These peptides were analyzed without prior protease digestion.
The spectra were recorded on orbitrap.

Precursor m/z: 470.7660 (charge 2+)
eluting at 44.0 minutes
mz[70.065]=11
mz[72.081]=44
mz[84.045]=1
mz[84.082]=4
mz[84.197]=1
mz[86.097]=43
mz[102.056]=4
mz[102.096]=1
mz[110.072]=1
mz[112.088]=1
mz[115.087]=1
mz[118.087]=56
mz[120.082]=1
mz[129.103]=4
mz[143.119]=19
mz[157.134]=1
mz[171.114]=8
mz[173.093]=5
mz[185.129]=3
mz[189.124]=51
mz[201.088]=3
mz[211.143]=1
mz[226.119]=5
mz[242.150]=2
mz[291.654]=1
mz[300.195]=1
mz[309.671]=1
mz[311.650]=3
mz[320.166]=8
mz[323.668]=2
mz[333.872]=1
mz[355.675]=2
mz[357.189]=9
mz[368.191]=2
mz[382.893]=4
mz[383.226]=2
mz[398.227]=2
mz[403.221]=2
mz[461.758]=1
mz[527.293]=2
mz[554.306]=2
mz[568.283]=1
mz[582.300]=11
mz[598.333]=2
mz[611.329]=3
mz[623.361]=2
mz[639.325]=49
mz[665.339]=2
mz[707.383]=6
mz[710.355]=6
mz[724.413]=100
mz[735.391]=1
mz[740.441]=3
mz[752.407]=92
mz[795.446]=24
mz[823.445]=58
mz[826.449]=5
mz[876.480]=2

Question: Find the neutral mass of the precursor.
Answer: Evaluating 2 × (m/z − 1.00728) gives 939.517 Da.

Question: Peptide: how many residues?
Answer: Its length is 9 residues.

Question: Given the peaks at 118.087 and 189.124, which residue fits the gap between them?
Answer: The residue mass of alanine (A) is 71.037, which matches the gap of 71.037.

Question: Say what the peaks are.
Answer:
y1 +V	118.09
y2 +A	189.12
y7	740.44
b2 +AE	201.09
b3 +R	357.19
b5 +PQ	582.30
b5²⁺	291.65
b6 +G	639.33
b6²⁺	320.17
b7 +L	752.41
b8 +A	823.45
y2-H2O	171.11
b6-NH3²⁺	311.65
b7-NH3²⁺	368.19
b8-H2O²⁺	403.22
a2	173.09
a5	554.31
a6	611.33
a7	724.41
a8	795.45
precursor-H2O²⁺	461.76
internal-LA-CO	157.13
internal-LA	185.13
internal-PQ	226.12
internal-GLA	242.15
immonium P	70.07
immonium V	72.08
immonium E-H2O	84.05
immonium L/I	86.10
immonium E	102.06
immonium R-NH3	112.09

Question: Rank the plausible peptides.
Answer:
#1 AERPQGLAV, secure, 99%

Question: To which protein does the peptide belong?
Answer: Carbonic anhydrase 14 (CA14, Q9ULX7), residues 151 to 159.

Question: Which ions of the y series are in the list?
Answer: y1, y2 and y7.

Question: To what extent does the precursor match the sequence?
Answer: The calculated m/z equals 470.7642; accordingly, the error equals +3.9 ppm.

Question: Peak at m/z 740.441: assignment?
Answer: m/z 740.441 is y7: the last 7 residues (RPQGLAV), charge 1+.